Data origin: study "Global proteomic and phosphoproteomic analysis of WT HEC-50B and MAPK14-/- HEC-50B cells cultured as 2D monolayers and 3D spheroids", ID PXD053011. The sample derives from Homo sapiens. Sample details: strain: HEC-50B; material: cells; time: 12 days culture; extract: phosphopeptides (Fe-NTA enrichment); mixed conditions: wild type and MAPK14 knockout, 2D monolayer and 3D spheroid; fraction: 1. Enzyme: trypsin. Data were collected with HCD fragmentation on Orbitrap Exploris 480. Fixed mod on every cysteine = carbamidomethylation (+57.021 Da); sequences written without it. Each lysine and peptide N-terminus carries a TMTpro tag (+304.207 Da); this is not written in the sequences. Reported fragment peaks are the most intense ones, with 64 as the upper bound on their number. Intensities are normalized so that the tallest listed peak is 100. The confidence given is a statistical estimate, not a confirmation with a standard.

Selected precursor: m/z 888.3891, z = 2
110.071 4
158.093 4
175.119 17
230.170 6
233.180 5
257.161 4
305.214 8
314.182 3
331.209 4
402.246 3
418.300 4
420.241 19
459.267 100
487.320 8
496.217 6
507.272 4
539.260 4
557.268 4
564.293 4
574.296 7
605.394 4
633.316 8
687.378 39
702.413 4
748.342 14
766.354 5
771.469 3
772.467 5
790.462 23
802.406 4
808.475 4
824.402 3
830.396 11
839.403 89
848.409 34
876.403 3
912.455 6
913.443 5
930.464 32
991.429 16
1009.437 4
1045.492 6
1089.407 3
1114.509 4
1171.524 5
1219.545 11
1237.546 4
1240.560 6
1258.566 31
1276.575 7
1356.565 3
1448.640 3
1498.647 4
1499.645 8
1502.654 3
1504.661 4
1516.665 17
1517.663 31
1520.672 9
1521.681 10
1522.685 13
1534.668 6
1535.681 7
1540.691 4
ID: DSGS(+79.97)DQDLDGAGVR
Estimated confidence: 0.99
Formula: C61[13C]7H112N19[15N]2O32P; Calculated mass: 1774.7695 Da; Precursor error: -3.3 ppm; Cleavages seen: 12 of 13; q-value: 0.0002; Measured neutral mass: 1774.764 Da; Order taken from the database: G12-V13
Assignments: 158.093 = y1-NH3, 175.119 = y1, 257.161 = y2-NH3, 305.214 = cleaved tag, 314.182 = y3-NH3, 331.209 = y3, 402.246 = y4, 420.241 = b1, 459.267 = y5, 507.272 = b2, 557.268 = y6-NH3, 564.293 = b3, 574.296 = y6, 633.316 = b4-H3PO4, 687.378 = y7, 748.342 = b5-H3PO4, 802.406 = y8, 839.403 = prec-H3PO4++, 876.403 = b6-H3PO4, 912.455 = y9-H2O, 913.443 = y9-NH3, 930.464 = y9, 991.429 = b7-H3PO4, 1045.492 = y10, 1089.407 = b7, 1114.509 = y11-H3PO4, 1171.524 = y12-H3PO4, 1219.545 = b9-H3PO4, 1258.566 = y13-H3PO4